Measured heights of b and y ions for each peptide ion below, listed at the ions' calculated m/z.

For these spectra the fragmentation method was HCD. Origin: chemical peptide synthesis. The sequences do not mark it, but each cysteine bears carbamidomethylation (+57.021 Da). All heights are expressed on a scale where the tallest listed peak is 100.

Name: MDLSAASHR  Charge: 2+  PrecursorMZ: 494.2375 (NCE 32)
175.119=25 y1
247.075=71 b2
271.146=4 y5++
312.178=4 y2
314.662=8 y6++
360.159=12 b3
371.204=17 y7++
399.210=19 y3
428.717=6 y8++
447.191=5 b4
470.247=58 y4
518.228=2 b5
541.284=63 y5
628.316=100 y6
741.400=44 y7
856.427=37 y8

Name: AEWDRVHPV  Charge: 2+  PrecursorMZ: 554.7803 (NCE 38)
118.086=2 y1
201.087=6 b2
215.139=100 y2
352.198=4 y3
447.714=2 b7++
607.367=3 y5
658.294=38 b5
722.394=6 y6
757.363=15 b6
894.422=37 b7
908.474=12 y7

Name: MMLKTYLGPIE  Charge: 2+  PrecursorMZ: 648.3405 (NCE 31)
148.060=37 y1
261.145=6 y2
263.088=36 b2
358.197=34 y3
376.172=10 b3
415.219=29 y4
469.746=10 b8++
504.267=11 b4
518.272=15 b9++
528.303=7 y5
605.315=5 b5
768.378=9 b6
881.462=20 b7
920.509=20 y8
938.484=100 b8
1033.593=31 y9
1148.621=5 b10
1164.633=10 y10

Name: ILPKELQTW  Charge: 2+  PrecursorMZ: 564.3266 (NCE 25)
205.097=14 y1
227.175=33 b2
306.145=17 y2
411.758=1 b7++
434.203=1 y3
451.243=60 y7++
507.785=4 y8++
547.287=1 y4
581.366=1 b5
676.330=1 y5
694.450=2 b6
804.425=2 y6
822.508=11 b7
901.478=100 y7
923.556=9 b8
1014.562=2 y8

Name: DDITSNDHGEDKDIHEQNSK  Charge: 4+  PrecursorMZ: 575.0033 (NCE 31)
147.113=5 y1
231.061=17 b2
234.145=1 y2
344.145=4 b3
371.678=6 y6++
428.220=19 y7++
476.246=3 y4
485.733=2 y8++
512.906=4 y13+++
549.781=4 y9++
589.263=7 y15+++
605.289=7 y5
618.273=29 y16+++
651.956=100 y17+++
689.651=25 y18+++
700.326=6 y12++
727.993=2 y19+++
742.348=6 y6
768.856=7 y13++
826.369=3 y14++
883.390=4 y15++
926.906=4 y16++
977.430=3 y17++

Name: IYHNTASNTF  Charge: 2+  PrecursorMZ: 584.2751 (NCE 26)
166.086=82 y1
267.134=78 y2
277.155=8 b2
350.674=3 b6++
381.177=4 y3
394.190=3 b7++
414.214=24 b3
451.212=20 b8++
468.209=4 y4
501.736=100 b9++
528.257=12 b4
629.304=17 b5
700.341=58 b6
787.373=42 b7
891.396=3 y8
901.416=93 b8
1002.464=56 b9
1054.459=3 y9

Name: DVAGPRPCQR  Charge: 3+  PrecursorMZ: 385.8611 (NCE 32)
175.119=26 y1
215.103=10 b2
407.211=11 y6++
427.203=9 b8++
435.722=25 y7++
471.240=100 y8++
560.261=39 y4
853.398=3 b8

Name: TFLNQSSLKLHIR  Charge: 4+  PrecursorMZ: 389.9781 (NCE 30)
175.119=53 y1
213.135=14 y3++
249.123=28 b2
269.677=6 y4++
288.203=12 y2
333.724=12 y5++
362.207=8 b3
425.262=100 y3
433.782=16 y7++
476.250=3 b4
477.298=15 y8++
538.346=49 y4
541.327=6 y9++
598.349=19 y10++
654.891=2 y11++
666.441=21 y5
779.525=6 y6
866.557=6 y7
953.589=7 y8

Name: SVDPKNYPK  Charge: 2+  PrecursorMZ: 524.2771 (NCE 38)
147.113=13 y1
187.108=53 b2
244.166=49 y2
302.135=16 b3
325.187=3 y5++
373.713=100 y6++
407.229=19 y3
431.227=5 y7++
480.761=1 y8++
521.272=32 y4
527.282=1 b5
641.325=8 b6
649.367=30 y5
746.420=94 y6
804.389=7 b7
861.446=22 y7

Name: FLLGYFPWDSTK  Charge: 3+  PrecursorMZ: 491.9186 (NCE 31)
147.113=24 y1
248.160=9 y2
261.160=43 b2
335.193=15 y3
367.179=100 y6++
374.244=6 b3
431.265=11 b4
440.714=7 y7++
450.219=28 y4
594.329=12 b5
636.299=50 y5
733.352=77 y6
880.420=9 y7

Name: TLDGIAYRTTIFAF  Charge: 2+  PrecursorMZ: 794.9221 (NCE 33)
166.086=77 y1
215.139=73 b2
237.123=66 y2
330.166=30 b3
384.192=12 y3
387.187=38 b4
445.740=2 b8++
496.264=4 b9++
497.276=1 y4
500.271=9 b5
546.788=7 b10++
571.309=4 b6
598.324=2 y5
603.330=2 b11++
734.372=1 b7
855.472=15 y7
890.473=8 b8
991.521=19 b9
1018.536=36 y8
1089.573=100 y9
1092.568=38 b10
1202.657=11 y10
1205.652=69 b11
1259.678=34 y11
1352.721=32 b12
1374.705=68 y12
1423.758=7 b13

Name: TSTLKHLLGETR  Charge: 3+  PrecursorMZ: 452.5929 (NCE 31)
175.119=25 y1
189.087=24 b2
266.160=2 b5++
276.167=55 y2
288.161=4 y5++
290.135=2 b3
334.690=2 b6++
391.232=3 b7++
405.209=4 y3
413.233=48 y7++
462.231=98 y4
477.280=30 y8++
531.314=4 b5
533.822=20 y9++
575.315=100 y5
584.346=43 y10++
627.862=39 y11++
668.373=10 b6
688.399=55 y6
781.457=8 b7
825.458=64 y7
953.553=12 y8

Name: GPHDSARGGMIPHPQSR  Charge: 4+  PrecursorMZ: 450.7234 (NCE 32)
155.081=13 b2
175.119=10 y1
244.135=50 y4++
262.151=7 y2
292.140=5 b3
361.191=7 y6++
390.210=14 y3
418.194=7 b9++
438.544=4 b13+++
465.242=16 y13+++
483.714=20 b10++
487.262=100 y4
503.584=20 y14+++
540.256=49 b11++
549.271=54 y15+++
588.783=9 b12++
624.321=10 y5
721.374=17 y6
754.873=7 y14++
1079.505=6 b11